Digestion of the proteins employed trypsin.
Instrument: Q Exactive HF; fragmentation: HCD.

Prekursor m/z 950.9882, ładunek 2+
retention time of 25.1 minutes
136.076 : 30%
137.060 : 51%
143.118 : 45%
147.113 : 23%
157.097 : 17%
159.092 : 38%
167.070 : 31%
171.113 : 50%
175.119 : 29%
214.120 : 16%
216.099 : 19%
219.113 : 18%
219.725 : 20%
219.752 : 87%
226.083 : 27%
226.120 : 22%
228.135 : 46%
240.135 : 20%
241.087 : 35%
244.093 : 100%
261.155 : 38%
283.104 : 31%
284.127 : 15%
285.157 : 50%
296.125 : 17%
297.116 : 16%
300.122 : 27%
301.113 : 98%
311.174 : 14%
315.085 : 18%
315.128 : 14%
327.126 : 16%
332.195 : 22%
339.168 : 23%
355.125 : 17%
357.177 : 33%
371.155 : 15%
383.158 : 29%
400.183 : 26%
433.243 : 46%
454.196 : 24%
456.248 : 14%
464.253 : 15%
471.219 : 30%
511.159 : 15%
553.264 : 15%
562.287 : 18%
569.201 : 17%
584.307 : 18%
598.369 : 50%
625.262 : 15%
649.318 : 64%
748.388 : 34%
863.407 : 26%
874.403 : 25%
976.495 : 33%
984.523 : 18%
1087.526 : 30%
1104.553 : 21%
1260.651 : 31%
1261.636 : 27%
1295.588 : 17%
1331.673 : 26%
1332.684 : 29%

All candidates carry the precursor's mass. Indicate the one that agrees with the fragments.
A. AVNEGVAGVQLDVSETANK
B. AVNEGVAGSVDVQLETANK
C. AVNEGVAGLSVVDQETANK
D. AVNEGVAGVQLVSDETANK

The answer is A, AVNEGVAGVQLDVSETANK. The matched b and y ions number 15 for A, 10 for B, 10 for C and 13 for D.

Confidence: 99%
Interpreted peaks:
147.113 y1
261.155 y2
332.195 y3
433.243 y4
562.287 y5
649.318 y6
748.388 y7
863.407 y8
976.495 y9
1104.553 y10
1260.651 y12
1331.673 y13
171.113 b2
285.157 b3
471.219 b5
1087.526 y10-NH3
454.196 b5-NH3
553.264 b6-NH3
143.118 a2
228.135 internal-GVA
283.104 internal-NEG-H2O
301.113 internal-NEG
357.177 internal-QLD
400.183 internal-VNEG
456.248 internal-VQLD
1332.684 y13 isotope